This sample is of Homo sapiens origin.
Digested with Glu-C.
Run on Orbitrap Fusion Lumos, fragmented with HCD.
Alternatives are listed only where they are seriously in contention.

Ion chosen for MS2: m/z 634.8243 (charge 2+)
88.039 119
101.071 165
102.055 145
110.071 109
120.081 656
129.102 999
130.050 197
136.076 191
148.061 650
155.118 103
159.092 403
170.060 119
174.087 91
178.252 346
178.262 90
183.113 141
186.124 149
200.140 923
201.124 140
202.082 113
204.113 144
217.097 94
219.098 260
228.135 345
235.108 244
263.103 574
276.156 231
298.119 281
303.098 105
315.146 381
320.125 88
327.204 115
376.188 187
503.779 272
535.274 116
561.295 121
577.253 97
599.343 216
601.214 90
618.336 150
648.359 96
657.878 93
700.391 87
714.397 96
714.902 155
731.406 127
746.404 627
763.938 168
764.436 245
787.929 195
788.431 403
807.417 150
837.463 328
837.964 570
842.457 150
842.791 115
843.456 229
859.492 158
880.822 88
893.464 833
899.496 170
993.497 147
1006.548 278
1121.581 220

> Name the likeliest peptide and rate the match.
FDIFQRWKE
How sure: secure

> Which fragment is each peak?
y1 (148.061), y2 (276.156), y4 (618.336), y6 (893.464), y7 (1006.548), y7²⁺ (503.779), b2 (263.103), b3 (376.188), b6 (807.417), b7 (993.497), b8 (1121.581), b8²⁺ (561.295), y1-H2O (130.050), a2 (235.108), int(QRWK) (599.343), imm D (88.039), imm Q (101.071), imm E (102.055), imm F (120.081), imm W (159.092)